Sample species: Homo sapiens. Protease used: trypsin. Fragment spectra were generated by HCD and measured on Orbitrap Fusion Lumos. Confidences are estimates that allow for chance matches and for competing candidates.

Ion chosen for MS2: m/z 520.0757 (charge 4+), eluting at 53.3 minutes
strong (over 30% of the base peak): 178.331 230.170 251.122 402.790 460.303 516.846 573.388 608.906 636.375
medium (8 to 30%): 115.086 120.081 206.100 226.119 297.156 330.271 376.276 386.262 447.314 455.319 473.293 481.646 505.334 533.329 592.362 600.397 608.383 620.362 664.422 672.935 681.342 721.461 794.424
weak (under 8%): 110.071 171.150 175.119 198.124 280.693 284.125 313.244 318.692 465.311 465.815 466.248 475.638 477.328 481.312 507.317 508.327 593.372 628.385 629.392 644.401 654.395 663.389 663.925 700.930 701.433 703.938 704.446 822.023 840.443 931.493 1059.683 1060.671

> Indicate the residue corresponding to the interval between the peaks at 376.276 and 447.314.
Peak-to-peak difference 71.038; matches alanine (A), residue mass 71.037.

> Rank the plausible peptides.
MFK(tmt)PQALLDK(tmt)AK(tmt)
Reliability: almost certain
Could also be: none

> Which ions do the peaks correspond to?
120.081 -> imm. F | 198.124 -> internal-PQ-CO | 226.119 -> internal-PQ | 230.170 -> tag ion | 251.122 -> a2 | 297.156 -> internal-PQA | 318.692 -> b3^2 | 376.276 -> y1 | 402.790 -> y3^2 | 447.314 -> y2 | 455.319 -> internal-K(tmt)P | 460.303 -> y4^2 | 473.293 -> internal-DK(tmt) | 481.312 -> y9^3 | 481.646 -> y9^3 M+1 | 505.334 -> internal-FK(tmt) | 508.327 -> y5-NH3^2 | 516.846 -> y5^2 | 573.388 -> y6^2 | 600.397 -> y10^3 | 608.383 -> a3 | 608.906 -> y7^2 | 636.375 -> b3 | 663.925 -> y8-H2O^2 | 664.422 -> y8-NH3^2 | 672.935 -> y8^2 | 721.461 -> y9^2